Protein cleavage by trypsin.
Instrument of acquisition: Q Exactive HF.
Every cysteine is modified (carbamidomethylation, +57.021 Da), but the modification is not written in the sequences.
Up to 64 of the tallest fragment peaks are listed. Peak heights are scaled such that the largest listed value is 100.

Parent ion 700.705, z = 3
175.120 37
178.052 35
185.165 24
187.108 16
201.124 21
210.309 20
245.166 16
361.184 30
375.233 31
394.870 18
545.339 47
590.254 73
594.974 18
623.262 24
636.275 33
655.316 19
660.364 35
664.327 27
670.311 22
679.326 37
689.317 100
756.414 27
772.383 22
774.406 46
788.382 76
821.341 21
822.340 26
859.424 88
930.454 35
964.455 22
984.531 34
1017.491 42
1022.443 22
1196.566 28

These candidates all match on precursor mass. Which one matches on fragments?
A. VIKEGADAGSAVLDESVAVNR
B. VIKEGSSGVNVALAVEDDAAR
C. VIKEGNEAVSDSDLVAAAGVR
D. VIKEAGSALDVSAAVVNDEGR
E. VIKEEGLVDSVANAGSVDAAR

Select D (VIKEAGSALDVSAAVVNDEGR). b and y ions matched in the spectrum: 2 for A, 1 for B, 1 for C, 10 for D and 1 for E.

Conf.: almost certain
Identified fragments: {"175.120": "y1", "185.165": "a2", "187.108": "internal VS", "361.184": "y3", "590.254": "y5", "664.327": "y13-NH3++", "689.317": "y6", "756.414": "b8", "788.382": "y7", "859.424": "y8", "930.454": "y9", "984.531": "b10", "1017.491": "y10"}